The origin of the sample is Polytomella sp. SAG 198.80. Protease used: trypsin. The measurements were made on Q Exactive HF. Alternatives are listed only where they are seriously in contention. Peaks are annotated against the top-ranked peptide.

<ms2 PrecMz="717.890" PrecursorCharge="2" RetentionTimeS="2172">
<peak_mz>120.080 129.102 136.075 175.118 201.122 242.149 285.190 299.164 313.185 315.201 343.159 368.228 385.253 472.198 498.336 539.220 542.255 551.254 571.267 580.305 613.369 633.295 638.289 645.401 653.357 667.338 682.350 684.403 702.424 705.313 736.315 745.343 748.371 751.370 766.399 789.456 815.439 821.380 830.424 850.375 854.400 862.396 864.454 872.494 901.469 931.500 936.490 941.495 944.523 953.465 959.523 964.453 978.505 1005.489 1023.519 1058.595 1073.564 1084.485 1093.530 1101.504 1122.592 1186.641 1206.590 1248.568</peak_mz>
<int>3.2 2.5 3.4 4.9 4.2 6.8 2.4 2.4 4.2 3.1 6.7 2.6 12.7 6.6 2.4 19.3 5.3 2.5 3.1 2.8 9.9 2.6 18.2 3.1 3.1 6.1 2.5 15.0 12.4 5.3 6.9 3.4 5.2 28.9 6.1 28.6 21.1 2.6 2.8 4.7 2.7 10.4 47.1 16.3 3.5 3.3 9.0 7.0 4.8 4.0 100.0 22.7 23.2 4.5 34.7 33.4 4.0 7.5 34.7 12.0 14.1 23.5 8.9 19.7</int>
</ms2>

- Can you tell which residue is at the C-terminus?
  R, that is, arginine.

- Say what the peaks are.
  {"y1 +R": 175.118, "y3 +PL": 385.253, "y4 +L": 498.336, "y5 +F": 645.401, "y6 +G": 702.424, "y7 +S": 789.456, "y8 +M(+15.99)": 936.490, "y9 +S": 1023.519, "y10 +V": 1122.592, "b3 +LAG": 242.149, "b4 +A": 313.185, "y3-NH3": 368.228, "y8-CH4SO": 872.494, "y9-CH4SO": 959.523, "y10-CH4SO": 1058.595, "a4": 285.190, "Imm-F": 120.080}

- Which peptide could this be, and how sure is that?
  1) LAGAVSM(+15.99)SGFLPLR | 99%

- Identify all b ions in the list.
  b3 and b4.